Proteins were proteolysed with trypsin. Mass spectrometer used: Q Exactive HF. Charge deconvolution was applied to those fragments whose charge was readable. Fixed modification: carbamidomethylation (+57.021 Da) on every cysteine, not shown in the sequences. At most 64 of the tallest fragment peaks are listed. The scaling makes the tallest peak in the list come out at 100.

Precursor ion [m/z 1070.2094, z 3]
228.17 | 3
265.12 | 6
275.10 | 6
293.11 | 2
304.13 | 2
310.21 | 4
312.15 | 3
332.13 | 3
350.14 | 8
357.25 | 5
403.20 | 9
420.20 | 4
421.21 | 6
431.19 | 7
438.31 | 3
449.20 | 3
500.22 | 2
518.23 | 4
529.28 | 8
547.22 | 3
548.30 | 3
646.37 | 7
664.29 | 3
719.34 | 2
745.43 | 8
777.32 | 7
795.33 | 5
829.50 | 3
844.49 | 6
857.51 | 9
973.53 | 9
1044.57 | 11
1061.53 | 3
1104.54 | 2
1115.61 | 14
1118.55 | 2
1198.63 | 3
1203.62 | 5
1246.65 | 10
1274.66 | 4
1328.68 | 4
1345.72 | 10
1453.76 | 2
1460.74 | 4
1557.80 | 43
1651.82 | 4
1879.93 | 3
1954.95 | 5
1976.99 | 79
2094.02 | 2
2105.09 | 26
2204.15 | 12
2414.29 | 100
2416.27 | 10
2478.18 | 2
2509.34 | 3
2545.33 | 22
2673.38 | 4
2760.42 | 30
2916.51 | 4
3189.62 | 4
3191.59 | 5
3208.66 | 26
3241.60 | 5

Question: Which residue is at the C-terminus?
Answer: R (arginine).

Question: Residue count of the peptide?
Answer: Residues: 31.

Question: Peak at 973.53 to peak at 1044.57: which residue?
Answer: The interval measures 71.04 and matches alanine (A), residue mass 71.04.

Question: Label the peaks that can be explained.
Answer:
internal VK	228.17
a2	265.12
b2-H2O	275.10
b2	293.11
internal PIV	310.21
internal PDV	312.15
b3-H2O	332.13
b3	350.14
internal PGAGH	420.20
a4	421.21
b4-H2O	431.19
internal PIVK	438.31
b4	449.20
b5-H2O	518.23
b6	664.29
y7	745.43
b7-H2O	777.32
b7	795.33
y8	844.49
y9	973.53
y10	1044.57
b10	1104.54
y11	1115.61
b22 2+	1118.55
y12	1246.65
y13-NH3	1328.68
y13	1345.72
y14	1460.74
y15	1557.80
b16	1651.82
y19	1879.93
y20	1976.99
b20	2094.02
y21	2105.09
y22	2204.15
y24	2414.29
y25	2545.33
y26	2673.38
y27	2760.42
y29	2916.51

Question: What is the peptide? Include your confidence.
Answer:
1. EYGVSQMPIVKPGAGHPDVMAAEVVGSVVER, probability 0.99

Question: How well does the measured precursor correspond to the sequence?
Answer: A theoretical m/z of 1070.2092 puts the error at +0.2 ppm.

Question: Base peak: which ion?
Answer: m/z: 2414.29 | Ion: y24 | Description: the last 24 residues (PIVKPGAGHPDVMAAEVVGSVVER), charge 1+

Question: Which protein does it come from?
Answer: Cystathionine beta-synthase (cbs, A0ABY3Z5W8), residues 421 to 451.